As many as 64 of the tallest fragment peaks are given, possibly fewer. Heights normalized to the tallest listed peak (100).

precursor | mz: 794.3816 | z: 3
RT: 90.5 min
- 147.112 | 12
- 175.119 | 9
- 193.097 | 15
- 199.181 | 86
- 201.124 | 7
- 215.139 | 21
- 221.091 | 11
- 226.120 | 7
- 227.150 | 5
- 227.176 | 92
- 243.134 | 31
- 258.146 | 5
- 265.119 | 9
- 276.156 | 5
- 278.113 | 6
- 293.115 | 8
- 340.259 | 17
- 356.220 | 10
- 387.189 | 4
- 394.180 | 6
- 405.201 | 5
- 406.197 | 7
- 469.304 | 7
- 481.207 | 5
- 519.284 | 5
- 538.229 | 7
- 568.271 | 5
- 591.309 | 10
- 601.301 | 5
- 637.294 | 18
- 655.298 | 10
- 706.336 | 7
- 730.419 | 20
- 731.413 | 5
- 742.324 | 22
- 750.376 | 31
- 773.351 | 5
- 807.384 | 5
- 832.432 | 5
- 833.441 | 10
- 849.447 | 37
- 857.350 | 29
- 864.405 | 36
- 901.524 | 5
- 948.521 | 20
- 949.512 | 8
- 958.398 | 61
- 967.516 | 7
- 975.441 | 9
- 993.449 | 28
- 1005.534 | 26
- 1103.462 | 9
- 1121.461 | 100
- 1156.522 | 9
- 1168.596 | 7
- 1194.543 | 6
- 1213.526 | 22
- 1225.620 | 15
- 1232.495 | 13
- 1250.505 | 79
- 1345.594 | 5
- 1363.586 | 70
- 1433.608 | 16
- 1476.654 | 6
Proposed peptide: DLDHGVLVVGYGYEGTDSNKDK
Assignment confidence: 99%
Runners-up: none found
Mods: none
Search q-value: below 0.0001
Taxon: Rattus norvegicus
Neutral mass: 2380.123 Da
Identified fragments: {"y1": 147.112, "a2": 201.124, "internal GYG": 278.113, "b4": 481.207, "b5": 538.229, "y5": 591.309, "b6": 637.294, "y6": 706.336, "b7": 750.376, "y7": 807.384, "b8": 849.447, "y8": 864.405, "b9": 948.521, "y9-H2O": 975.441, "y9": 993.449, "b10": 1005.534, "b11": 1168.596, "y11": 1213.526, "b12": 1225.620, "y13": 1433.608}
Probable second peptide in the scan: LLLEYTDSSYEEK [z=2] - b2 227.176, y2 276.156, b3 340.259, y3 405.201, b4 469.304, y5 655.298, y6 742.324, y7 857.350, y8 958.398, y9 1121.461, y10 1250.505, y11 1363.586

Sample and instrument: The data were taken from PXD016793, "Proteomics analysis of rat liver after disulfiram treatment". Sampled organism(s): Rattus norvegicus. Sample details: strain: Sprague-Dawley; material: liver; treatment: disulfiram; dose: 100 mg/kg body weight; medium: standard diet; time: 12 weeks. The proteins were cleaved with trypsin. Instrument = Q Exactive; fragmentation = HCD.